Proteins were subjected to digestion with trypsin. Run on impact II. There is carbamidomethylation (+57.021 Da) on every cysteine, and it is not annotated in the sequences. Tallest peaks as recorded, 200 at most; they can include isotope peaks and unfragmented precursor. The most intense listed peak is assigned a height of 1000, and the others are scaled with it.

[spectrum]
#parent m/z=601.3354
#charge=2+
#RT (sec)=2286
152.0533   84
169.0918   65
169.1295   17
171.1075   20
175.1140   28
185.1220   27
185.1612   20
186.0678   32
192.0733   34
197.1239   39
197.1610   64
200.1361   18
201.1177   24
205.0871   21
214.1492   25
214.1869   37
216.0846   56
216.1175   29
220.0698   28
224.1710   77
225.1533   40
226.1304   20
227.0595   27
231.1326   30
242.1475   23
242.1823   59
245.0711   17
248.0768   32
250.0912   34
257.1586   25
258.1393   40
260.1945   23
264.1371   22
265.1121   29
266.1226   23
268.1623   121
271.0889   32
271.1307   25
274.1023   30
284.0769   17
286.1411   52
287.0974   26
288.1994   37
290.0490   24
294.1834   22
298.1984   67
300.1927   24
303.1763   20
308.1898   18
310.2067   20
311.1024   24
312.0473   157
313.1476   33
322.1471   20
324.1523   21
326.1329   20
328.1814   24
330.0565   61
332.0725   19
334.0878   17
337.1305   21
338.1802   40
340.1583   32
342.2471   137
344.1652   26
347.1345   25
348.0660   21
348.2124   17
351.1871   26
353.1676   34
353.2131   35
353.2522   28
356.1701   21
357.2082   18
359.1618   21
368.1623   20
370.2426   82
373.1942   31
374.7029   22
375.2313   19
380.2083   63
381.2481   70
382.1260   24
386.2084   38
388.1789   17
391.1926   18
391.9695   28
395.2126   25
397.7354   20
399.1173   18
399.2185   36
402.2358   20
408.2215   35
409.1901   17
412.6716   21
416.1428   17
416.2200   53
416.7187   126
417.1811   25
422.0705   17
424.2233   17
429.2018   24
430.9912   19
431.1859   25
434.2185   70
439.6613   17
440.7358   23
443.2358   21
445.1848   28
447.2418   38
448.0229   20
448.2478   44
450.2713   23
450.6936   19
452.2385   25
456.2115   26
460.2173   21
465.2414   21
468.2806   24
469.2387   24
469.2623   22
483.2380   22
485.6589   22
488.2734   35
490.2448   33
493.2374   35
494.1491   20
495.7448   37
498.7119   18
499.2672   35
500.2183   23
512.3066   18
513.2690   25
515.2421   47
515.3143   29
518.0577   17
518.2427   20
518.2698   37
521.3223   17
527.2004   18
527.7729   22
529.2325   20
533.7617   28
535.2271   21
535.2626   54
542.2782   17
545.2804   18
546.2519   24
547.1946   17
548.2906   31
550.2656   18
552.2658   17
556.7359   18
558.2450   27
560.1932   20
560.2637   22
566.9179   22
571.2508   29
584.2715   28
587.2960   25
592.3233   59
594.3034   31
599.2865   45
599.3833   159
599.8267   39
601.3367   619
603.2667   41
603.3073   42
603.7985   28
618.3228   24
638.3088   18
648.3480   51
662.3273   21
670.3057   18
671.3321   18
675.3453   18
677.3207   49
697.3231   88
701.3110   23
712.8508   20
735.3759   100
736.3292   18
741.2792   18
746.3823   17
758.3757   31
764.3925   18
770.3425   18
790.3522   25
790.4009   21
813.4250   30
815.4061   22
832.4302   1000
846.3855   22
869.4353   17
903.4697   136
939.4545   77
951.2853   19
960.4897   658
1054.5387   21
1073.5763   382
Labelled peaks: y3 +CVR at 434.2185; y4 +T at 535.2626; y5 +I at 648.3480; y6 +S at 735.3759; y7 +P at 832.4302; y7²⁺ at 416.7187; y8 +A at 903.4697; y8²⁺ at 452.2385; y9 +G at 960.4897; y10 +L at 1073.5763; b2 +KL at 242.1823; b4 +GA at 370.2426; y2-NH3 at 257.1586; y4-NH3 at 518.2427; y7-NH3 at 815.4061; y8-H2O²⁺ at 443.2358; b2-H2O at 224.1710; b4-NH3 at 353.2131; b5-NH3 at 450.2713; a2 at 214.1869; a4 at 342.2471; precursor-H2O²⁺ at 592.3233; precursor²⁺ at 601.3367; int LGA at 242.1475; int GAPS at 313.1476
Possible peptides:
1. KLGAPSITCVR (high)
Elemental formula: C51H92N16O15S
Calculated monoisotopic mass: 1200.6649 Da
Precursor error: -7.2 ppm
Precursor neutral mass: 1200.656 Da